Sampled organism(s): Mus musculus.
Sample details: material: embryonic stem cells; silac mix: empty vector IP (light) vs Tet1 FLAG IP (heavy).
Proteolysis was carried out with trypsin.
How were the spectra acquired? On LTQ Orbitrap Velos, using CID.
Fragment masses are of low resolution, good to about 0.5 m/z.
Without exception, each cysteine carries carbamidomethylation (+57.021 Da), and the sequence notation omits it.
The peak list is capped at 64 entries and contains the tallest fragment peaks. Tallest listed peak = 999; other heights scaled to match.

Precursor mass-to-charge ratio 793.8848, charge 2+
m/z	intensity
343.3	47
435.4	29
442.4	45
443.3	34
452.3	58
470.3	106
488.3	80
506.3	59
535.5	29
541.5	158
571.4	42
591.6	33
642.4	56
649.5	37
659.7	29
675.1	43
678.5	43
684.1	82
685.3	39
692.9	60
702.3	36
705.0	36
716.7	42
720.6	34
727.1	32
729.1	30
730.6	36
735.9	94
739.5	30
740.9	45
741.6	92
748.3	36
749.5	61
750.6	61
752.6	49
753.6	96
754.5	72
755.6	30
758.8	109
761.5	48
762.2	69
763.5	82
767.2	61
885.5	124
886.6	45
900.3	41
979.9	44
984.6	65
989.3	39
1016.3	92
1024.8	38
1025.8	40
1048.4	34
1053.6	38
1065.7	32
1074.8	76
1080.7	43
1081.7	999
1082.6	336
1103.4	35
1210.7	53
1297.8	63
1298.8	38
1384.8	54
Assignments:
343.3 → y_3
442.4 → y_4
571.4 → y_5
642.4 → y_6
885.5 → y_8
984.6 → y_9
1081.7 → y_10
541.5 → y_10++
1210.7 → y_11
1297.8 → y_12
649.5 → y_12++
1384.8 → y_13
506.3 → b_5
684.1 → y_13-H2O++
488.3 → b_5-H2O
886.6 → y_8 isotope
1082.6 → y_10 isotope
1298.8 → y_12 isotope
Candidates, best first:
  TTSSEPVDQAEVTSK(+8) (99%)
Theoretical neutral mass: 1585.7563 Da; Share of listed intensity explained: 51%; Organism: Mus musculus; Order not fixed by the main ion series: D8-Q9, T13-K15